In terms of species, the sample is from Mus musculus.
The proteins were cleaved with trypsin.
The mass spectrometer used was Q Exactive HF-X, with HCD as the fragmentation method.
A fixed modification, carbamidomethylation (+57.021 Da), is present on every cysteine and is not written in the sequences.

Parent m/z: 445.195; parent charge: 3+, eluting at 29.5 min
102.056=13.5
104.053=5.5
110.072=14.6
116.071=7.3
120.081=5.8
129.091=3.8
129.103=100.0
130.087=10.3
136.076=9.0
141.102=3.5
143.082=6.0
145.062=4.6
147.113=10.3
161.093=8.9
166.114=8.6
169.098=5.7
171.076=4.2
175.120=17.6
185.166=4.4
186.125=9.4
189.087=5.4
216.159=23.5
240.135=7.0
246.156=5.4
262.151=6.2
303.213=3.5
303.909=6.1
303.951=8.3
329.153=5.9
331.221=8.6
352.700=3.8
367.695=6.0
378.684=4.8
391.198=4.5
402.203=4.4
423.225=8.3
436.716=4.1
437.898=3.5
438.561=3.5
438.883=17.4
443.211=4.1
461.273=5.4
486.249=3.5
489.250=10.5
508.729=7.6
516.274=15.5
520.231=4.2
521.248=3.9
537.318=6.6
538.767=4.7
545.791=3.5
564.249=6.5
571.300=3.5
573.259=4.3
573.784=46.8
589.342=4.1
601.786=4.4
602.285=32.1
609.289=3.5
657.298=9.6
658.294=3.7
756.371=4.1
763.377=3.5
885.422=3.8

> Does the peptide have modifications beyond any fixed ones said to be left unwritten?
No, none.

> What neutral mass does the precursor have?
1332.563 Da, where the mass equals 3 times (m/z − 1.00728).

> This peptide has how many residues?
The peptide has 11 residues.

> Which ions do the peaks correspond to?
{"175.12": "y1", "262.15": "y2", "391.20": "y3", "520.23": "y4", "657.30": "y5", "329.15": "y5++", "756.37": "y6", "378.68": "y6++", "885.42": "y7", "443.21": "y7++", "508.73": "y8++", "573.26": "y9++", "189.09": "b2", "564.25": "y9-H2O++", "171.08": "b2-H2O", "161.09": "a2", "102.06": "imm E", "104.05": "imm M", "110.07": "imm H"}

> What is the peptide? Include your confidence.
STEMEVHEESR
Estimated confidence: 99%

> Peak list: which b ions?
b2.

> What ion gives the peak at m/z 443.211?
At m/z 443.211 the ion is y7++, which denotes the last 7 residues (EVHEESR), charge 2+.